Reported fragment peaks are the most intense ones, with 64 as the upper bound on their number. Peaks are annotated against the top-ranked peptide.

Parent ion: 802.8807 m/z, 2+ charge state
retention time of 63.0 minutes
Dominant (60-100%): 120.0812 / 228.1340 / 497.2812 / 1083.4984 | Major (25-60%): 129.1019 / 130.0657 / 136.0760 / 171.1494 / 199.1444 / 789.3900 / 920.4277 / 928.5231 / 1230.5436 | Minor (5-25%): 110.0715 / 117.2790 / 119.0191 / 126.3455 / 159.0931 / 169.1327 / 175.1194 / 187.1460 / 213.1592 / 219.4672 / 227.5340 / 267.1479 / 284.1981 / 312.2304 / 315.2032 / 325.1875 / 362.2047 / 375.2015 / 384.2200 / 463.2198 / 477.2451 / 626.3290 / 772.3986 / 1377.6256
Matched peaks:
- y1 +R, 175.1194
- y5, 497.2812
- y6 +E, 626.3290
- y7 +Y, 789.3900
- y8 +M, 920.4277
- y9 +Y, 1083.4984
- y10 +F, 1230.5436
- y11 +F, 1377.6256
- b2 +IN, 228.1340
- b3 +F, 375.2015
- imm F, 120.0812
- imm Y, 136.0760
Proposed peptide: INFFYMYEGPAPR
Match confidence: firm, 99%
Alternative assignments: none
Modifications: none
Error: -1.5 ppm
Bond coverage: 8 of 12
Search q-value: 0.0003
Protein's organism: Homo sapiens
Precursor neutral mass: 1603.747 Da
Order not fixed by the main ion series: I1-N2, G9-P12

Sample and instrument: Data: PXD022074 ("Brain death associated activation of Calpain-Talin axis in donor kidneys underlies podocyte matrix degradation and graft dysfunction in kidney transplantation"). The sample originates from Homo sapiens. Sample details: run type: fraction series; material: kidney cortex biopsy, pooled; fraction: gel slice 06. Cleavage enzyme: trypsin. Measurements were performed with Q Exactive HF as the instrument.